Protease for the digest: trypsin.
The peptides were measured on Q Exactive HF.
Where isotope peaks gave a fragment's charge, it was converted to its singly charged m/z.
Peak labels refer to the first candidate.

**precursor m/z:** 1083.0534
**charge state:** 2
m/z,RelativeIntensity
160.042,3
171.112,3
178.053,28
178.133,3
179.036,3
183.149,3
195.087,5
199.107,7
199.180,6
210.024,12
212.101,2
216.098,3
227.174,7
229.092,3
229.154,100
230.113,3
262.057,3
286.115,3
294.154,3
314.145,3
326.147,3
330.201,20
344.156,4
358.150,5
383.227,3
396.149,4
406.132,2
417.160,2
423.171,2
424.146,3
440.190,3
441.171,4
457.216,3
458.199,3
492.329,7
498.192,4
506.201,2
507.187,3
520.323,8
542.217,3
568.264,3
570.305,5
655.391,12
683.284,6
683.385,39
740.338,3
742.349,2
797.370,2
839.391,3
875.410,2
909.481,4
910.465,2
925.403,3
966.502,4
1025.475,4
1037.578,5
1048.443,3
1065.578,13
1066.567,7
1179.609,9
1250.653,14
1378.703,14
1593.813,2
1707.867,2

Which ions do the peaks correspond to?
229.15 = y_2 | 330.20 = y_3 | 227.17 = b_2 | 520.32 = b_5 | 683.39 = b_6 | 909.48 = b_8 | 966.50 = b_9 | 1065.58 = b_10 | 1179.61 = b_11 | 1250.65 = b_12 | 1378.70 = b_13 | 1593.81 = b_15 | 383.23 = y_4-H2O | 199.18 = a_2 | 492.33 = a_5 | 655.39 = a_6 | 1037.58 = a_10 | 171.11 = int(TP-CO) | 195.09 = int(GH) | 199.11 = int(TP) | 212.10 = int(QT-H2O) | 216.10 = int(TN) | 229.09 = int(NN) | 230.11 = int(QT) | 286.12 = int(NNG) | 294.15 = int(VGH) | 314.15 = int(NAQ) | 326.15 = int(QTN-H2O) | 344.16 = int(QTN) | 358.15 = int(GHY) | 457.22 = int(VGHY) | 458.20 = int(QTNN)

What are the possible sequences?
  LLVGHYPEGVNAQTNNGATPL (prob. 0.99)

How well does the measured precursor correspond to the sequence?
The theoretical value, m/z 1083.0529, yields a relative error of +0.4 ppm.